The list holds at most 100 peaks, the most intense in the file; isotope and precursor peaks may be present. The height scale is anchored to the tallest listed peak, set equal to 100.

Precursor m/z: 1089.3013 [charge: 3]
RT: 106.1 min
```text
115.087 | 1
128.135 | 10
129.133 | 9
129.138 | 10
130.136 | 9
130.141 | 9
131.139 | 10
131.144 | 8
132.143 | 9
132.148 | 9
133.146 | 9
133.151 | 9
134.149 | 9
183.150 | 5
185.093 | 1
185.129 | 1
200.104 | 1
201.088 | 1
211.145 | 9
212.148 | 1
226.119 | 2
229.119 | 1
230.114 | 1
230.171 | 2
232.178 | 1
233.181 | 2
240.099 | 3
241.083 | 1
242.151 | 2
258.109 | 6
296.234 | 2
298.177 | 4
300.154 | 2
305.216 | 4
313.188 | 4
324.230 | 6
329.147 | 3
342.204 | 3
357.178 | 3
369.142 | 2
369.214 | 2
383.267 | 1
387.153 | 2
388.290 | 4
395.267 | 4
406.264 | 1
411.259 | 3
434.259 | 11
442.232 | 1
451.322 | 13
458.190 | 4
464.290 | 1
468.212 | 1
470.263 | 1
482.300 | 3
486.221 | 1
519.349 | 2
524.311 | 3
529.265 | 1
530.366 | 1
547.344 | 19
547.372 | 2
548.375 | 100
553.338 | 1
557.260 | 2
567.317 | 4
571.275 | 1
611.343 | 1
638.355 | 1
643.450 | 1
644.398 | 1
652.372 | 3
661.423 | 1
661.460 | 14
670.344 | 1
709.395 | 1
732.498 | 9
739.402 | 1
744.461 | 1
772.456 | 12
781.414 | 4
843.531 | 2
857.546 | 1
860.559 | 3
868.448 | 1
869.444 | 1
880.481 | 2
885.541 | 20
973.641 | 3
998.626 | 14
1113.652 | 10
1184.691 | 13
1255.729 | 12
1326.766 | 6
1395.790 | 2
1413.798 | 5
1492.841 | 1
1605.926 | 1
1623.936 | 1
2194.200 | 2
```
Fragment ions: tag reporter 128.135, tag reporter 129.133, tag reporter 129.138, tag reporter 130.136, tag reporter 130.141, tag reporter 131.139, tag reporter 131.144, tag reporter 132.143, tag reporter 132.148, tag reporter 133.146, tag reporter 133.151, tag reporter 134.149, IP-CO internal 183.150, SP internal 185.093, IA internal 185.129, QA internal 200.104, AE internal 201.088, IP internal 211.145, IP internal iso1 212.148, PQ internal 226.119, LD internal 229.119, AAS internal 230.114, EQ-H2O internal 240.099, QL internal 242.151, EQ internal 258.109, SPL internal 298.177, LDA internal 300.154, tag ion 305.216, LQA internal 313.188, PLI internal 324.230, AEQ internal 329.147, LLD internal 342.204, QEV internal 357.178, EQE-H2O internal 369.142, ASPL internal 369.214, EQE internal 387.153, PLIA internal 395.267, a1 406.264, SPLI internal 411.259, b1 434.259, IAEQ internal 442.232, y1 451.322, AEQE internal 458.190, QLLD internal 470.263, EQEV internal 486.221, a2 519.349, PLIAE internal 524.311, y2-H2O 530.366, b2 547.344, y2 548.375, PQLLD internal 567.317, PQLLDA internal 638.355, y3-H2O 643.450, b3 644.398, PLIAEQ internal 652.372, y3 661.460, y4 732.498, a4 744.461, b4 772.456, y5-NH3 843.531, a5 857.546, y5 860.559, b5 885.541, y6 973.641, b6 998.626, b7 1113.652, b8 1184.691, b9 1255.729, b10 1326.766, b11-H2O 1395.790, b11 1413.798, b12-H2O 1492.841, b13-H2O 1605.926, b13 1623.936, b18 2194.200
Sequence: (tmtpro)-EIPQLLDAAASPLIAEQEVLQALPK(tmtpro), almost certain
PTMs: a TMTpro tag on the N-terminus and a TMTpro tag on K25
Formula: C136[13C]14H251N31[15N]4O44
Monoisotopic mass: 3264.8830 Da
Mass error: -0.3 ppm
Matched intensity: 93%
Measured neutral mass: 3264.882 Da
Residues the ladder does not order: P12-L13, I14-E18

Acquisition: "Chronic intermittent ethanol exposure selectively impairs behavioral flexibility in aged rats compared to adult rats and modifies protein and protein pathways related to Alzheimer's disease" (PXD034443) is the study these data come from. Source species: Rattus norvegicus. The sample: material: hippocampus; time: aged (70 weeks old at start); tmt mix: ethanol gavage and water gavage rats; fraction: 4. Protease for the digest: trypsin. Instrument | Q Exactive HF.